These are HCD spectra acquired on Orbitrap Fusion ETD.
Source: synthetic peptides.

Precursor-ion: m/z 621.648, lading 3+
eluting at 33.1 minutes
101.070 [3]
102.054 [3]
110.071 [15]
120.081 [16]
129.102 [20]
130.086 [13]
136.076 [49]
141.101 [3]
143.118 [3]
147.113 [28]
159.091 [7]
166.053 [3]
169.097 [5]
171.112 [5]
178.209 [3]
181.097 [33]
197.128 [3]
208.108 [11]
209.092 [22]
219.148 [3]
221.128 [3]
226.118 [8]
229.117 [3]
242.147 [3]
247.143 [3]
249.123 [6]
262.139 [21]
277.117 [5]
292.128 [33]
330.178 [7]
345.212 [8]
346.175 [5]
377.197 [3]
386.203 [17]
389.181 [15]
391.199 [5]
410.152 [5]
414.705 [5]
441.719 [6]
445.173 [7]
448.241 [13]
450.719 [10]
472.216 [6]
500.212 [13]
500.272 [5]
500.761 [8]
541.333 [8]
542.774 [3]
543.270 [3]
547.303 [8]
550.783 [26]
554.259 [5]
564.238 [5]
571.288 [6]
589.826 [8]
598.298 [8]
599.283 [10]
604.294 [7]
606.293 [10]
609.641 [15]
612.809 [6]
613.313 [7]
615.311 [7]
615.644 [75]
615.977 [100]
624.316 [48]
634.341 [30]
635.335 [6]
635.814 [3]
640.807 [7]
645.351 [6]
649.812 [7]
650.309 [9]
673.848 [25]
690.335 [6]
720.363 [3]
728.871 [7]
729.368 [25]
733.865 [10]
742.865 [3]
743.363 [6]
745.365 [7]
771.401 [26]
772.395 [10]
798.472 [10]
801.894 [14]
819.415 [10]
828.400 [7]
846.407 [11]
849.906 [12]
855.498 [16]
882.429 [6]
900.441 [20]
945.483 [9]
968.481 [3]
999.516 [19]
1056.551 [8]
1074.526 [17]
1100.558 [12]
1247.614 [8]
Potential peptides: {"QPYQVFTVEHSVSVDK": "99%"}
Molecular formula: C84H127N21O27 | Monoisotopic mass: 1861.9210 Da | Share of listed intensity explained: 75% | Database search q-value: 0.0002 | Order not shown by the fragments: Q1-P2, S13-V14
Peaks accounted for:
* 147.113 = y1
* 262.139 = y2
* 448.241 = y4
* 547.303 = y5
* 634.341 = y6
* 771.401 = y7
* 386.203 = y7++
* 900.441 = y8
* 450.719 = y8++
* 999.516 = y9
* 1100.558 = y10
* 550.783 = y10++
* 1247.614 = y11
* 624.316 = y11++
* 673.848 = y12++
* 819.415 = y14++
* 226.118 = b2
* 389.181 = b3
* 129.102 = y1-H2O
* 130.086 = y1-NH3
* 377.197 = y7-H2O++
* 882.429 = y8-H2O
* 441.719 = y8-H2O++
* 728.871 = y13-H2O++
* 729.368 = y13-NH3++
* 208.108 = b2-H2O
* 209.092 = b2-NH3
* 500.212 = b4-NH3
* 598.298 = b5-H2O
* 599.283 = b5-NH3
* 745.365 = b6-H2O
* 846.407 = b7-H2O
* 945.483 = b8-H2O
* 1074.526 = b9-H2O
* 606.293 = b10-H2O++
* 649.812 = b11-H2O++
* 650.309 = b11-NH3++
* 742.865 = b13-H2O++
* 743.363 = b13-NH3++
* 849.906 = b15-H2O++
* 101.070 = a1
* 615.644 = p-H2O+++
* 615.977 = p-NH3+++
* 219.148 = internal VF-CO
* 221.128 = internal FT-CO
* 229.117 = internal VE
* 247.143 = internal VF
* 249.123 = internal FT
* 292.128 = internal YQ
* 391.199 = internal YQV
* 102.054 = E immonium
* 110.071 = H immonium
* 120.081 = F immonium
* 136.076 = Y immonium
* 635.335 = y6 isotope
* 772.395 = y7 isotope